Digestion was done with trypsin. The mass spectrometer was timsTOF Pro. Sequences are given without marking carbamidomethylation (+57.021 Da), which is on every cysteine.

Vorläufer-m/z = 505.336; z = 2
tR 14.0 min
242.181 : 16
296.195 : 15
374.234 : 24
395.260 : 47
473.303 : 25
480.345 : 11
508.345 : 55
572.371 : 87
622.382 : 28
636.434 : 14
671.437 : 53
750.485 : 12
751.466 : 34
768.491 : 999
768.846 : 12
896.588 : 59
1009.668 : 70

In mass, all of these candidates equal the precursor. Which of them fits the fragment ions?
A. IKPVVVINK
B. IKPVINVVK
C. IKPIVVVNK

Candidate A. The matched b and y ions number 7 for A, 4 for B and 3 for C.

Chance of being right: 99%
What each peak is:
* 768.491 = y7
* 572.371 = y5
* 1009.668 = precursor
* 896.588 = y8
* 508.345 = internal PVVVI
* 671.437 = y6
* 395.260 = internal PVVV
* 751.466 = y7-NH3
* 622.382 = internal PVVVIN
* 473.303 = y4
* 374.234 = y3
* 242.181 = b2
* 296.195 = internal PVV
* 636.434 = b6